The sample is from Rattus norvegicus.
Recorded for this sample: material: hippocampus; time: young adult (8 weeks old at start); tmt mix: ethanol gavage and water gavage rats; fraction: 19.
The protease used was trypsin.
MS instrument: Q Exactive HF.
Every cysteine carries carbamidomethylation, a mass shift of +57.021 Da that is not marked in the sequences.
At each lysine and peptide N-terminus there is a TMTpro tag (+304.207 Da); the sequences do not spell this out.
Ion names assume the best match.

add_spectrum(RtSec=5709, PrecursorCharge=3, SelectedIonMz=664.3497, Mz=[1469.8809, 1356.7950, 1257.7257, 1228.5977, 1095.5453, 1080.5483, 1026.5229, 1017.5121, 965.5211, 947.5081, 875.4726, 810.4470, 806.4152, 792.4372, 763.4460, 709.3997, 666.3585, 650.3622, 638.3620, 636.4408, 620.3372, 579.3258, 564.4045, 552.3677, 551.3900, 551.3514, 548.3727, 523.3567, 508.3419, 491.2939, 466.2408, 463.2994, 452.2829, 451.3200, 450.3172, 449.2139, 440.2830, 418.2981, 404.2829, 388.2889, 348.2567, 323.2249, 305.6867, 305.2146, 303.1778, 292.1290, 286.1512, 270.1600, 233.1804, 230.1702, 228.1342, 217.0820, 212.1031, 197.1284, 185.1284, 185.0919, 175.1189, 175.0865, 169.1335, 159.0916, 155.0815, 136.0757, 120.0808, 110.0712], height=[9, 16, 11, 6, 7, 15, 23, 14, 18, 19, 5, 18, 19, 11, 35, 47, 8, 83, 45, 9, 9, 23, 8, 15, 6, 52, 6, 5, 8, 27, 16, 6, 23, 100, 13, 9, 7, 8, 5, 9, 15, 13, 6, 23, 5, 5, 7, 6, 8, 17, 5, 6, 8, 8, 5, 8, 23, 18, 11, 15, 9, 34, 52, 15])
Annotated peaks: {"120.0808": "immonium F", "136.0757": "immonium Y", "159.0916": "immonium W", "175.1189": "y1", "185.1284": "int IA", "217.0820": "int TD", "286.1512": "y2-17", "292.1290": "int YQ", "303.1778": "y2", "305.2146": "whole tag", "449.2139": "y3-17", "463.2994": "a1", "466.2408": "y3", "491.2939": "b1", "579.3258": "y4", "638.3620": "b2", "650.3622": "y5", "709.3997": "b3", "763.4460": "y6", "792.4372": "b4-18", "810.4470": "b4", "965.5211": "y7", "1026.5229": "b6", "1080.5483": "y8", "1228.5977": "b7"}
Candidates, best first:
1. WFATTDW[Oxidation]IAIYQR, fairly confident
Mass error: -0.0 ppm | Backbone bonds with an ion: 12 of 12 | Residues whose order the peaks leave open: none